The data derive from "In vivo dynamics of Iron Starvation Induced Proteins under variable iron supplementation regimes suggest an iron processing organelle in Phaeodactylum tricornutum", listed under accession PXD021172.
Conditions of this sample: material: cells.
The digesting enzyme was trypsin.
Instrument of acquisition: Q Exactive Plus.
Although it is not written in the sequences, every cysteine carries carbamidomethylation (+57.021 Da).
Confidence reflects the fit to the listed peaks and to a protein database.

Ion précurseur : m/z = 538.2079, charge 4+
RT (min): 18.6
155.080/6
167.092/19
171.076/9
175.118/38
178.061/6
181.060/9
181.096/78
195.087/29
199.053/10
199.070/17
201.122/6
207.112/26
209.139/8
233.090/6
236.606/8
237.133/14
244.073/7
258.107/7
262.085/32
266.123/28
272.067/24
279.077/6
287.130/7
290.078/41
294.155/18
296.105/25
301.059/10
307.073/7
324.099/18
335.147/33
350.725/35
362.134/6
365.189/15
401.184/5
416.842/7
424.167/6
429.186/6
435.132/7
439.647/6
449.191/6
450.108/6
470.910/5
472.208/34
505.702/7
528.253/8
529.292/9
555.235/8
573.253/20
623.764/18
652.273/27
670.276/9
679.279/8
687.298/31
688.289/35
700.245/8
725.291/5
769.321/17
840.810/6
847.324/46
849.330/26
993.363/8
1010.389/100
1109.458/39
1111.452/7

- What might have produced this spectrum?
  - YCECYAGHVYCNTHCR (0.99)

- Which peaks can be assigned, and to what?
  y1 175.118
y2 335.147
y3 472.208
y3++ 236.606
y4 573.253
y4++ 287.130
y5 687.298
y6 847.324
y6++ 424.167
y7 1010.389
y7++ 505.702
y8 1109.458
y8++ 555.235
y9++ 623.764
y10++ 652.273
y12++ 769.321
y13++ 849.330
b2 324.099
y5-NH3 670.276
y7-NH3 993.363
y11-NH3++ 679.279
b3-H2O 435.132
a2 296.105
internal GH-CO 167.092
internal GH 195.087
internal HV-CO 209.139
internal HV 237.133
internal CE-CO 262.085
internal AGH 266.123
internal CE-H2O 272.067
internal CE 290.078
internal GHV 294.155
internal AGHV 365.189
internal YAGH 429.186
internal CEC 450.108

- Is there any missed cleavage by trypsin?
  Zero missed sites.

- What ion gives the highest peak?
  mz=1010.389; ion=y7; description=the last 7 residues (YCNTHCR), charge 1+

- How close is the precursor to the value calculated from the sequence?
  Theoretical m/z 538.2078; mass error +0.1 ppm.

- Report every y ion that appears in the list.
  y1, y2, y3, y4, y5, y6, y7, y8, y9, y10, y12 and y13.